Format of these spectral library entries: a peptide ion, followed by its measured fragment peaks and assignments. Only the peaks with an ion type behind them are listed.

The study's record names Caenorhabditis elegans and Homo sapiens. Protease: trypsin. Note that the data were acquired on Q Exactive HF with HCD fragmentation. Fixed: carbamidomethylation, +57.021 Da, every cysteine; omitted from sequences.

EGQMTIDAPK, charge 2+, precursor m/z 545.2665
(84.045 207) imm E-H2O,
(84.081 209) imm K-NH3,
(86.097 1000) imm L/I,
(101.071 340) imm Q,
(102.055 255) a1+,
(129.103 320) y1-H2O+,
(130.087 159) y1-NH3+,
(147.113 397) y1+,
(159.077 54) a2+,
(169.061 193) b2-H2O+,
(169.097 63) int AP,
(186.087 257) int GQ,
(187.073 58) b2+,
(187.144 79) int TI-CO,
(197.129 68) int TI-H2O,
(215.139 113) int TI,
(226.155 106) y2-H2O+,
(233.094 48) int MT,
(244.166 635) y2+,
(297.119 536) b3-H2O+,
(312.156 158) int TID-H2O,
(315.132 98) b3+,
(315.203 215) y3+,
(330.167 140) int TID,
(430.230 186) y4+,
(543.316 169) y5+,
(644.363 248) y6+,
(775.403 152) y7+
Posterior probability: 0.99

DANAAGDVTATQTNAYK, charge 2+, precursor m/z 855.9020
(129.103 185) y1-H2O+,
(130.087 107) y1-NH3+,
(136.076 178) imm Y,
(143.081 71) int AA,
(147.113 201) y1+,
(158.093 88) int AN-CO,
(159.076 218) a2+,
(173.091 78) int TA,
(186.088 355) int AN,
(187.072 335) b2+,
(201.122 73) int VT,
(216.098 68) int TN,
(244.093 94) int AGD,
(257.124 182) int ANA,
(273.118 106) a3+,
(283.107 97) b3-H2O+,
(287.135 61) int TNA,
(301.114 1000) b3+,
(310.176 162) y2+,
(315.129 85) int AAGD,
(372.150 665) b4+,
(426.160 123) b5-NH3+,
(443.188 150) b5+,
(495.255 155) y4+,
(596.305 237) y5+,
(724.358 144) y6+,
(825.406 300) y7+,
(896.449 225) y8+,
(997.498 550) y9+,
(1096.557 242) y10+,
(1211.594 127) y11+,
(1268.616 552) y12+,
(1339.650 334) y13+
Posterior probability: 0.99

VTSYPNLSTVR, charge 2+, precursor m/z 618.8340
(86.097 517) imm L/I,
(87.056 62) imm N,
(136.076 300) imm Y,
(171.077 48) int TS-H2O,
(173.128 363) a2+,
(175.119 184) y1+,
(183.113 235) b2-H2O+,
(189.087 43) int TS,
(201.123 387) b2+,
(212.102 109) int PN,
(270.144 359) b3-H2O+,
(297.156 46) int NLS-H2O,
(315.168 131) int NLS,
(325.187 54) int PNL,
(375.230 61) y3+,
(393.727 320) y7++,
(462.268 100) y4+,
(575.348 45) y5+,
(689.397 112) y6+,
(786.447 1000) y7+,
(949.504 98) y8+,
(1036.545 362) y9+,
(1137.590 88) y10+
Posterior probability: 0.99